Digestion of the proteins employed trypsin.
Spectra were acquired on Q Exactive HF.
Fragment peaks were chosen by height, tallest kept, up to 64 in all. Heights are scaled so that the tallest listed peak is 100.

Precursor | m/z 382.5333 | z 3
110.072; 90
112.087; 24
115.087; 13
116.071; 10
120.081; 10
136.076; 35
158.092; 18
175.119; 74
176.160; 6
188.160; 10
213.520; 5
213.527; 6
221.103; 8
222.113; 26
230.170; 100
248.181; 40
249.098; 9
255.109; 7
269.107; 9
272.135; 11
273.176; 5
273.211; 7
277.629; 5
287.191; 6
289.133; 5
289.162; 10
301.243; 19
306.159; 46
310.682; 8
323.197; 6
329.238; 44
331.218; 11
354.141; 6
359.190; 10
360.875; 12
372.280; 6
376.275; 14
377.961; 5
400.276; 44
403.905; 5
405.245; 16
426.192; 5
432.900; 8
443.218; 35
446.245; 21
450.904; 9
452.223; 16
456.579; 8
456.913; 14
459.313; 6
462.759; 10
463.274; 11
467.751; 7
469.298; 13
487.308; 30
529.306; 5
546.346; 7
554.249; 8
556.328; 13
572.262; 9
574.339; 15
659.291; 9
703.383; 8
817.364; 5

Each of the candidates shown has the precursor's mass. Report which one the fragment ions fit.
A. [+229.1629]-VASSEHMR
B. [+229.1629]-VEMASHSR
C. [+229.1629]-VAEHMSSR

Choose A, [+229.1629]-VASSEHMR.

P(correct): 99%
Peak identities: y(1) (175.119), y(2) (306.159), y(3) (443.218), y(3)++ (222.113), y(4) (572.262), y(5) (659.291), y(7) (817.364), b(1) (329.238), b(2) (400.276), b(3) (487.308), b(4) (574.339), b(5) (703.383), y(1)-NH3 (158.092), y(2)-NH3 (289.133), y(3)-NH3 (426.192), y(4)-H2O (554.249), y(4)-H2O++ (277.629), b(3)-H2O (469.298), b(4)-H2O (556.328), a(1) (301.243), a(2) (372.280), a(3) (459.313), a(4) (546.346), HM internal (269.107), SEH internal (354.141), Imm-H (110.072), Imm-R-NH3 (112.087), tag ion (230.170)